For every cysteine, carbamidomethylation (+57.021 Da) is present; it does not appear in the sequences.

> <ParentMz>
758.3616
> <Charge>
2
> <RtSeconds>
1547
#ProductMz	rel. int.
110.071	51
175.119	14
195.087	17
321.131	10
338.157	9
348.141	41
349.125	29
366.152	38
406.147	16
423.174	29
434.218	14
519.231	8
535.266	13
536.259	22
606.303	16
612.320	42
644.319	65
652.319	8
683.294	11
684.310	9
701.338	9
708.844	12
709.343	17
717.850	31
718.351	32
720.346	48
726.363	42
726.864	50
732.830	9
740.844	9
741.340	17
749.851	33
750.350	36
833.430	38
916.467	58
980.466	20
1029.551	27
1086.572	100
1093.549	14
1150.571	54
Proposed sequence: NNHGLM[Oxidation]INATGMAR (0.99)
Mods: oxidation on M6 | Calculated monoisotopic mass: 1514.7082 Da | Precursor error: +0.3 ppm | Backbone bonds with an ion: 11 of 13 | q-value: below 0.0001 | Neutral mass: 1514.709 Da | Order taken from the database: G11-A13
Annotation: imm H = 110.071, y1 = 175.119, internal HG = 195.087, a3 = 338.157, b3-H2O = 348.141, b3-NH3 = 349.125, b3 = 366.152, b4-NH3 = 406.147, b4 = 423.174, y4 = 434.218, b5-NH3 = 519.231, y5 = 535.266, b5 = 536.259, y6 = 606.303, y12-CH4SO++ = 612.320, y12++ = 644.319, b6 = 683.294, y13++ = 701.338, y7 = 720.346, prec-CH4SO++ = 726.363, prec-CH4SO++ iso1 = 726.864, prec-NH3++ = 749.851, prec-NH3++ iso1 = 750.350, y8 = 833.430, y9-CH4SO = 916.467, y9 = 980.466, y10-CH4SO = 1029.551, y11-CH4SO = 1086.572, y10 = 1093.549, y11 = 1150.571

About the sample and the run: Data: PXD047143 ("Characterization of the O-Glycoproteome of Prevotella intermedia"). Species sampled: Prevotella intermedia ATCC 25611 = DSM 20706. Conditions of this sample: strain: ATCC 25611. Proteolysis: trypsin. Analysis was carried out on Orbitrap Fusion Lumos.